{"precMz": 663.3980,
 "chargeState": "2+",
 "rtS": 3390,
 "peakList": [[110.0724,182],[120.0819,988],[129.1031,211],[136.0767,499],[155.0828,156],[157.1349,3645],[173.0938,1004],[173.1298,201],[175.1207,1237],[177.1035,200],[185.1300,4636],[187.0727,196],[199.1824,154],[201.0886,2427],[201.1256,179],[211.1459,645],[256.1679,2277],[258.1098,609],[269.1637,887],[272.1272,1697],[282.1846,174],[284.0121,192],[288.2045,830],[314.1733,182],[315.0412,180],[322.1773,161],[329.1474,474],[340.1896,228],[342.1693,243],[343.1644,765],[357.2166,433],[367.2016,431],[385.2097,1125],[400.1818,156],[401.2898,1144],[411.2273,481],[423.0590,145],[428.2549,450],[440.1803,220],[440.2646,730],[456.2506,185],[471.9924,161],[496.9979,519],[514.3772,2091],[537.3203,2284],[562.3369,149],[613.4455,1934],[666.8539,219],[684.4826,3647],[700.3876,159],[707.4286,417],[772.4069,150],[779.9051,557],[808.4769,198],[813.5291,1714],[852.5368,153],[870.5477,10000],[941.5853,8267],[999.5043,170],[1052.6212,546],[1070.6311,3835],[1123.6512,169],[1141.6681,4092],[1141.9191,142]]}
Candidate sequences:
  ALAEAGEAVLLLR (99%)
Modified residues: none
Molecular formula: C59H104N16O18
Precursor mass error: +7.5 ppm
Share of listed intensity explained: 82%
Cleavages seen: 11 of 12
Organism: Homo sapiens
Residues the ladder does not order: A1-L2
Peaks accounted for: [(157.1349, "a2"), (173.0938, "int AE-CO"), (175.1207, "y1"), (185.1300, "b2"), (187.0727, "int GE"), (201.0886, "int AE"), (256.1679, "b3"), (258.1098, "int EAG"), (272.1272, "int AEA"), (288.2045, "y2"), (314.1733, "int LAE"), (329.1474, "int AEAG"), (357.2166, "a4"), (367.2016, "b4-H2O"), (385.2097, "b4"), (401.2898, "y3"), (428.2549, "a5"), (456.2506, "b5"), (514.3772, "y4"), (562.3369, "y11-H2O++"), (613.4455, "y5"), (684.4826, "y6"), (813.5291, "y7"), (852.5368, "y8-H2O"), (870.5477, "y8"), (941.5853, "y9"), (1052.6212, "y10-H2O"), (1070.6311, "y10"), (1123.6512, "y11-H2O"), (1141.6681, "y11")]

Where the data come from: The sample was prepared from Homo sapiens. The spectra were recorded with HCD fragmentation.